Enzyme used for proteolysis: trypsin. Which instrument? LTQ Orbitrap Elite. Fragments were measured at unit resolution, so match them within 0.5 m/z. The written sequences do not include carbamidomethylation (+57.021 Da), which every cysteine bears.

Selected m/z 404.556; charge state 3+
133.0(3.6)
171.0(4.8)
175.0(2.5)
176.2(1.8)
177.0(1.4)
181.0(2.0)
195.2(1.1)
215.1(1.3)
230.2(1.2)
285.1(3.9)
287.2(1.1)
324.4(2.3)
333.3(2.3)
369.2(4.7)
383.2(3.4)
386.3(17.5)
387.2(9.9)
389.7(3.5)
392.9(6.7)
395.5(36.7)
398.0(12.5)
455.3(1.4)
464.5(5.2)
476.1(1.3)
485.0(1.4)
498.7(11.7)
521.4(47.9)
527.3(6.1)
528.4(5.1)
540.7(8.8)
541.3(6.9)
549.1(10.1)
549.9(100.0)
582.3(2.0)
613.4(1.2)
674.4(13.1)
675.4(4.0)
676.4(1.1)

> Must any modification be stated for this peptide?
Yes, the peptide carries a SILAC label on K9 and a heavy SILAC label on R10.

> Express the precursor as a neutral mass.
Mass (neutral) 1210.646 Da, computed as (m/z − 1.00728) × 3.

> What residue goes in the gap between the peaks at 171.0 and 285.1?
The spacing of 114.1 matches asparagine (N), whose residue mass is 114.0.

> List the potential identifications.
- LGNDFHTNK(+4)R(+6)	0.99

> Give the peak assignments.
549.9 y9^2; 521.4 y8^2; 398.0 y6-H2O^2; 540.7 y9-H2O^2; 464.5 y7^2; 171.0 b2; 285.1 b3; 383.2 b4-NH3; 333.3 y5^2

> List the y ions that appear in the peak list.
y5, y7, y8 and y9.

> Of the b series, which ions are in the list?
b2 and b3.

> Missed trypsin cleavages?
No site was missed.